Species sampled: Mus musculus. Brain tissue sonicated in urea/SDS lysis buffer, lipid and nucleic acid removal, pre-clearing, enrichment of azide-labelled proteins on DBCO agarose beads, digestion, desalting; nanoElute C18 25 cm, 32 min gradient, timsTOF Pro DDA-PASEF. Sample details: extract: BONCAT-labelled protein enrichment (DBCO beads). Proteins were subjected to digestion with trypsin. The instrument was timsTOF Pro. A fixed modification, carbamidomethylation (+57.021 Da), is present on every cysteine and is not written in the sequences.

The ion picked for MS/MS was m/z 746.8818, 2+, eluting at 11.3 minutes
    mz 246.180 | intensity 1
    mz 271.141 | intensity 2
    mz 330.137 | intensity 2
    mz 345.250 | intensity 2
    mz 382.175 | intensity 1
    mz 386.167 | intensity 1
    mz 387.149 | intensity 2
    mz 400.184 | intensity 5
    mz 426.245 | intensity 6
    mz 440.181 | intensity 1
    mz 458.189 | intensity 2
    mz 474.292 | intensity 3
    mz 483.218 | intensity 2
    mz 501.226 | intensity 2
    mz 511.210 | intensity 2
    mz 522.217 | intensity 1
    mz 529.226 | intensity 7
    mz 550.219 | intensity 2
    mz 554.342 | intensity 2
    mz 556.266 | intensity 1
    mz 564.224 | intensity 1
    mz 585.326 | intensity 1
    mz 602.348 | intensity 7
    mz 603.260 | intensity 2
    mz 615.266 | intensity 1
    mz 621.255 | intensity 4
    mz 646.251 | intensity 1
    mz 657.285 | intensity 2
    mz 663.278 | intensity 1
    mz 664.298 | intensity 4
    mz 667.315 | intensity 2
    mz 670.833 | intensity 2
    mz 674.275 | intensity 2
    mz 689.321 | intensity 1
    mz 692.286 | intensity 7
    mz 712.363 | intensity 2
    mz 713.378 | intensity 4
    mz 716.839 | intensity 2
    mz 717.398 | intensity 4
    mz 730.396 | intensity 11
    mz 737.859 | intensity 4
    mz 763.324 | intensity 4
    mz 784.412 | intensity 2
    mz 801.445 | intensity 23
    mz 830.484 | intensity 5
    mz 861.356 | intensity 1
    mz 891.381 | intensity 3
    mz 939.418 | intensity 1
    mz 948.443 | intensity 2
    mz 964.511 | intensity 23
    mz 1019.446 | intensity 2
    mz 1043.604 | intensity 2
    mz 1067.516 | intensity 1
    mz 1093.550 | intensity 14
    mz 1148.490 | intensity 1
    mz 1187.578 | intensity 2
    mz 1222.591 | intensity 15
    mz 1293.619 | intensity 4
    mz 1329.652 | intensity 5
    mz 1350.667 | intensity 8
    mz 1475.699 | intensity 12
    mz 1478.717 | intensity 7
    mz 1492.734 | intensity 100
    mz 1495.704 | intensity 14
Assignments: 426.245 (y4) | 554.342 (y5 +K) | 717.398 (y6 +Y) | 830.484 (y7 +I) | 1043.604 (y9 +NV) | 663.278 (b6) | 939.418 (b8 +IY) | 1067.516 (b9 +K) | 646.251 (b6-NH3)
First choice: YNGDNVIYKPPGR [90%]
Calculated monoisotopic mass: 1491.7470 Da
Explained intensity: 6%
Bond coverage: 5 of 12
Source protein: Endoplasmic reticulum resident protein 44 (Erp44, Q9D1Q6)
Protein's organism: Mus musculus
Neutral mass: 1491.749 Da
Order taken from the database: Y1-D4, N5-V6, P10-R13